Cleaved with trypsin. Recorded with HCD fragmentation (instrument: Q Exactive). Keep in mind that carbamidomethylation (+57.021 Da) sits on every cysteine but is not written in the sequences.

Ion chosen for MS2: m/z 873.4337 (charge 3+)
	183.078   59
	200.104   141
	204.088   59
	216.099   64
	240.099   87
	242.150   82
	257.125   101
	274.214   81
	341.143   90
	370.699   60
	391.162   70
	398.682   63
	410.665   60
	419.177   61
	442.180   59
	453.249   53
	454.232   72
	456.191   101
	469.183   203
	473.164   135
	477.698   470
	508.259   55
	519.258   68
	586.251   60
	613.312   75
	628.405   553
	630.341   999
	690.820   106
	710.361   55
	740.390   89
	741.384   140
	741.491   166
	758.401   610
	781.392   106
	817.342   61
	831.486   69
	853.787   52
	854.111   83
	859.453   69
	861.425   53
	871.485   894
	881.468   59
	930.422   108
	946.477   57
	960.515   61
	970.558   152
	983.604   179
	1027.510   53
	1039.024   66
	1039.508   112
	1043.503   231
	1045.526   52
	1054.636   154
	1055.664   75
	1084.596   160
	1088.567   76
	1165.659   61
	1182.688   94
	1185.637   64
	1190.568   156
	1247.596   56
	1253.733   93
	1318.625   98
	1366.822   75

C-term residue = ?
R (arginine).

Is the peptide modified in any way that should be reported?
Yes. Modification(s): oxidation on M4.

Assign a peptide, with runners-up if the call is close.
AQEM(+15.99)FGHLLFGADTNVIQPMNIR
Estimated probability: 99%

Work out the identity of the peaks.
630.341	y5
758.401	y6
871.485	y7
970.558	y8
1084.596	y9
1185.637	y10
200.104	b2
817.342	b7
930.422	b8
1043.503	b9
1190.568	b10
1247.596	b11
1318.625	b12
613.312	y5-NH3
741.384	y6-NH3
183.078	b2-NH3
216.099	internal TN
242.150	internal IQ
391.162	internal FGAD

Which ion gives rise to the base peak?
For m/z 630.341, the assignment is y5: the last 5 residues (PMNIR), charge 1+.

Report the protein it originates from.
Inactive GDSL esterase/lipase-like protein 23 (GLL23, Q8W4H8, Arabidopsis thaliana), residues 330 to 352 (other genes whose proteins hold it: 2).

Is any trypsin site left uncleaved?
No site was missed.